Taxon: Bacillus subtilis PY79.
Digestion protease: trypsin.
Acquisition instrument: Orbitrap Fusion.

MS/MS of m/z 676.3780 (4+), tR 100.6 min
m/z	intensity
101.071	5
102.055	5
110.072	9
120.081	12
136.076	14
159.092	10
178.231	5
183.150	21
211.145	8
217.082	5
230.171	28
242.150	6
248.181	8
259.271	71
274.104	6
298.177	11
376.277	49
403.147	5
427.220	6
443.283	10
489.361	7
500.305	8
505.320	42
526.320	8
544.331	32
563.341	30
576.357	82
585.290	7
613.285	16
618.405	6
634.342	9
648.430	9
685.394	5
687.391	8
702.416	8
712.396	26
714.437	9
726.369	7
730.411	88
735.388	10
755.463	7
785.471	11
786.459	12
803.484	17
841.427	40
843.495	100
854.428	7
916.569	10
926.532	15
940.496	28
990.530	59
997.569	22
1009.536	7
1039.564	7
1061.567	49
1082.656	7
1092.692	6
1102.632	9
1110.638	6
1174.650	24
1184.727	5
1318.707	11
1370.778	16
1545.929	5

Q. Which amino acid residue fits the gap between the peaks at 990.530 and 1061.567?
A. Observed 71.037, residue mass 71.037, matched to alanine (A).

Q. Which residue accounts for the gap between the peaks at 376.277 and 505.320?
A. The difference is 129.043, which corresponds to glutamate (E), residue mass 129.043.

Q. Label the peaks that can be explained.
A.
imm(Q)	101.071
imm(E)	102.055
imm(W)	159.092
int LP-CO	183.150
int LP	211.145
int SE	217.082
tag ion	230.171
int LQ	242.150
int SEG	274.104
int PIS	298.177
y1	376.277
int SEGE	403.147
int PISE	427.220
b2	443.283
y2	505.320
b3-H2O	526.320
b3	544.331
y3	576.357
int PISEGE	613.285
a4	702.416
b4-H2O	712.396
b4	730.411
y5-H2O	785.471
y5-NH3	786.459
y5	803.484
b5	843.495
y6	916.569
b6-CH4SO	926.532
b6	990.530
b7-CH4SO	997.569
b7	1061.567
y8	1102.632
b8	1174.650
y10	1318.707

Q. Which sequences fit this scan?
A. [TMT6plex]-NVTWLM[Oxidation]ALPISEGELQVAEK[TMT6plex] (99%)

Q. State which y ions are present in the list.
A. y1, y2, y3, y5, y6, y8 and y10.

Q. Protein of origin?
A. Immunity protein YqcF (yqcF, P45941), residues 147 to 166.